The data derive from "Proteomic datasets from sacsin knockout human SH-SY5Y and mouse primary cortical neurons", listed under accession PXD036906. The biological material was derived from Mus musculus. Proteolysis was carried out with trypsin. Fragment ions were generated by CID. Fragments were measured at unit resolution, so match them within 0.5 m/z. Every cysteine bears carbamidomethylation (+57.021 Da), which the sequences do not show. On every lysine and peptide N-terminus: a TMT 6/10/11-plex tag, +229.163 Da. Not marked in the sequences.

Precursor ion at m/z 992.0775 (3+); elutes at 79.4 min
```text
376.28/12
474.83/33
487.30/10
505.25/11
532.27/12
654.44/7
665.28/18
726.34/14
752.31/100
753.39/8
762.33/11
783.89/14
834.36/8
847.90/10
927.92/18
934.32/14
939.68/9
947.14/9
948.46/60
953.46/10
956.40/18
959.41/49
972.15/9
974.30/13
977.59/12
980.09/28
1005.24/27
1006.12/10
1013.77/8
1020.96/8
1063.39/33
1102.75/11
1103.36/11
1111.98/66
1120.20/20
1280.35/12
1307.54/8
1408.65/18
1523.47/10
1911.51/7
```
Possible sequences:
  WACDGDADCQDGSDEDPVSCEK (prob. 0.99)
Monoisotopic mass: 2973.2105 Da
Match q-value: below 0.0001
Assigned peaks: 752.31 y4, 1111.98 b18++, 948.46 y6, 474.83 y6++, 1063.39 y7, 1005.24 b7, 1120.20 b8, 1408.65 b10, 665.28 y3, 927.92 y14++, 956.40 b15++, 726.34 y11++, 934.32 b6, 783.89 y12++, 376.28 y1, 1280.35 b9, 532.27 y7++, 505.25 y2, 762.33 b4 or b11++, 847.90 y13++, 1523.47 b11, 1006.12 b7 isotope, 487.30 b2, 947.14 b15-H2O++, 1020.96 y16++, 753.39 y4 isotope, 834.36 b13++ or y5-NH3, 1013.77 b16++, 1307.54 y9, 1911.51 b15, 654.44 y9++